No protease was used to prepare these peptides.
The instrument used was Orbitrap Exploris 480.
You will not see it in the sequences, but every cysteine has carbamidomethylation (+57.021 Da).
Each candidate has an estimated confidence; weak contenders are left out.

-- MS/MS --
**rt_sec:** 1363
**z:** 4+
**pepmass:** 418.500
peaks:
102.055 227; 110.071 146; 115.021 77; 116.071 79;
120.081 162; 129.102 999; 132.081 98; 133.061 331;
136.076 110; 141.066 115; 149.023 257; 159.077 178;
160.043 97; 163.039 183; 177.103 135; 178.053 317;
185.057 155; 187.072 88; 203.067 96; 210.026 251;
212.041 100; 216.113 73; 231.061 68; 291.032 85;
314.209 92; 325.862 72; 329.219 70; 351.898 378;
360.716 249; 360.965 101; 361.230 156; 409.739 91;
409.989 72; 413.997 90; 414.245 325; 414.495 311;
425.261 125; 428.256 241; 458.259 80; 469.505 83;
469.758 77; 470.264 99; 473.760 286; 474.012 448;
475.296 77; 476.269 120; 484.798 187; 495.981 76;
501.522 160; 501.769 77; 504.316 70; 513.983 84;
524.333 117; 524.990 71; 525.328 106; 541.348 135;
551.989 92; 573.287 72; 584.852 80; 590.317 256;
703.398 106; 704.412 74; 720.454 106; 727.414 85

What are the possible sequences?
GEKGKNIKIISKIEN - 0.99

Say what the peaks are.
m/z 102.06: E immonium
m/z 133.06: y1
m/z 159.08: a2
m/z 187.07: b2
m/z 314.21: internal IIS
m/z 329.22: internal ISK
m/z 361.23: b10^3
m/z 414.00: prec-18^4
m/z 414.25: prec-17^4
m/z 414.50: prec-17^4 M+1
m/z 428.26: b8^2
m/z 458.26: internal SKIE
m/z 484.80: b9^2
m/z 573.29: y5-17
m/z 584.85: b11^2
m/z 590.32: y5
m/z 703.40: y6
m/z 727.41: b7

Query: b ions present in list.
b2, b7, b8, b9, b10 and b11.

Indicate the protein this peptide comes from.
Pyruvate kinase PKM (PKM, P14618), residues 259 to 273.